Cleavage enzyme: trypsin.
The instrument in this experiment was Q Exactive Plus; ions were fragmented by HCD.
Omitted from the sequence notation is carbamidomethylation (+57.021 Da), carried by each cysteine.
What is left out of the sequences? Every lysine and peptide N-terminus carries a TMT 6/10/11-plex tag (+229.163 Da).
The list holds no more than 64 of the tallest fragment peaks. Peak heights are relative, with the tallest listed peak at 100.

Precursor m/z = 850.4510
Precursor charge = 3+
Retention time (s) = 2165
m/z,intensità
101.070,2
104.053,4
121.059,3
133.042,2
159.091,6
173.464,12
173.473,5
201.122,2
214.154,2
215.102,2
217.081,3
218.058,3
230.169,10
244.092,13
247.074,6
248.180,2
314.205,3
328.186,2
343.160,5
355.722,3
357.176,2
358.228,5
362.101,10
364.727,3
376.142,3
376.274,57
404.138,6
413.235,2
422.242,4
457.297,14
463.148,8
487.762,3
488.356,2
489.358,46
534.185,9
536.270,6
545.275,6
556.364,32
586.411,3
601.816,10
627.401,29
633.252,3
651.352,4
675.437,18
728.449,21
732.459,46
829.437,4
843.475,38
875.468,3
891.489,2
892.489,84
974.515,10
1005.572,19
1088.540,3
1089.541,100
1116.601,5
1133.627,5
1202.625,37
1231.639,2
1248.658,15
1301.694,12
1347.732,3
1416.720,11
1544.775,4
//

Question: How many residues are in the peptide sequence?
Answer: Number of residues: 18.

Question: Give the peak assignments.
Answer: 376.274 y1+ +K, 489.358 y2+ +L, 675.437 y3+ +W, 732.459 y4+ +G, 892.489 y5+ +C, 1005.572 y6+ +I, 1133.627 y7+ +Q, 1248.658 y8+ +D, 1347.732 y9+ +V, 358.228 b1+ +Q, 457.297 b2+ +V, 556.364 b3+ +V, 627.401 b4+ +A, 728.449 b5+ +T, 843.475 b6+ +D, 974.515 b7+ +M, 1089.541 b8+ +D, 1202.625 b9+ +L, 1301.694 b10+ +V, 1416.720 b11+ +D, 1544.775 b12+ +Q, 875.468 y5-NH3+, 1116.601 y7-NH3+, 1231.639 y8-NH3+, 215.102 int. VD, 217.081 int. TD, 218.058 int. CG, 244.092 int. DQ, 247.074 int. DM, 328.186 int. DLV, 343.160 int. VDQ, 357.176 int. DQI, 362.101 int. DMD, 404.138 int. CGW, 463.148 int. TDMD, 101.070 imm. Q, 104.053 imm. M, 133.042 imm. C(cam), 159.091 imm. W, 230.169 intact tag

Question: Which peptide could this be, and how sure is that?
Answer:
* QVVATDMDLVDQICGWLK | 99%

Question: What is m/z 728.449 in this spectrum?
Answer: Peak at m/z 728.449, assigned b5+: the first 5 residues (QVVAT), charge 1+.

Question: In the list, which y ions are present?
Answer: y1, y2, y3, y4, y5, y6, y7, y8 and y9.